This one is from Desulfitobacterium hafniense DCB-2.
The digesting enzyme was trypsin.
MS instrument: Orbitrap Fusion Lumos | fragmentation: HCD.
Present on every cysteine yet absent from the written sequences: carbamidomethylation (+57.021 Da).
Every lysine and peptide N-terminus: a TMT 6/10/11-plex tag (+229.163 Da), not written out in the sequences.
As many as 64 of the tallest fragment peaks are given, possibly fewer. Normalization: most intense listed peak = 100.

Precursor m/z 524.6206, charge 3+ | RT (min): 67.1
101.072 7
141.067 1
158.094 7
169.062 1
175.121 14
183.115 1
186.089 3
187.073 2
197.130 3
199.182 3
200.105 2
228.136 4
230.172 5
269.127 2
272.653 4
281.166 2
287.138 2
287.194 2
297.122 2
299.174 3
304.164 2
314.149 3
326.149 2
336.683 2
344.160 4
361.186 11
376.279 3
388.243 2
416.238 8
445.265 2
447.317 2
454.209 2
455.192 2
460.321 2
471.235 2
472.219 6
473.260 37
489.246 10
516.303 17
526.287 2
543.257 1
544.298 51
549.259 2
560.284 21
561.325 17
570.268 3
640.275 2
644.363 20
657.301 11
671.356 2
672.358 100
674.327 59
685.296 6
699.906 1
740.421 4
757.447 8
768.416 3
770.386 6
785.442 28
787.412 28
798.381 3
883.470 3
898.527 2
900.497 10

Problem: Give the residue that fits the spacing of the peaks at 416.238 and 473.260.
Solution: Between the peaks lies a gap of 57.022, matching glycine (G), for which the residue mass is 57.021.

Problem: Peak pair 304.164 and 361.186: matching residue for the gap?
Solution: For a gap of 57.022, the match is glycine (G), with residue mass 57.021.

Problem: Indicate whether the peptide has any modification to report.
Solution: No.

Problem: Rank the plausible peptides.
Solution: GEGAQLLNAQGER (secure, 99%)

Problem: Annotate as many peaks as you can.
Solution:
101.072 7 Q immonium
141.067 1 ?
158.094 7 y1-NH3
169.062 1 internal EG-H2O
175.121 14 y1
183.115 1 ?
186.089 3 internal NA
187.073 2 internal EG
197.130 3 ?
199.182 3 ?
200.105 2 internal AQ
228.136 4 internal LN
230.172 5 intact tag
269.127 2 ?
272.653 4 ?
281.166 2 ?
287.138 2 y2-NH3
287.194 2 b1
297.122 2 ?
299.174 3 internal LNA
304.164 2 y2
314.149 3 internal NAQ
326.149 2 ?
336.683 2 ?
344.160 4 y3-NH3
361.186 11 y3
376.279 3 ?
388.243 2 a2
416.238 8 b2
445.265 2 a3
447.317 2 ?
454.209 2 ?
455.192 2 ?
460.321 2 ?
471.235 2 y4-H2O
472.219 6 y4-NH3
473.260 37 b3
489.246 10 y4
516.303 17 a4
526.287 2 b4-H2O
543.257 1 y5-NH3
544.298 51 b4
549.259 2 ?
560.284 21 y5
561.325 17 ?
570.268 3 ?
640.275 2 ?
644.363 20 a5
657.301 11 y6-NH3
671.356 2 ?
672.358 100 b5
674.327 59 y6
685.296 6 ?
699.906 1 ?
740.421 4 ?
757.447 8 a6
768.416 3 b6-NH3
770.386 6 y7-NH3
785.442 28 b6
787.412 28 y7
798.381 3 ?
883.470 3 y8-NH3
898.527 2 b7
900.497 10 y8

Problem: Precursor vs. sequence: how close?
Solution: Computed m/z 524.6162, giving +8.5 ppm error.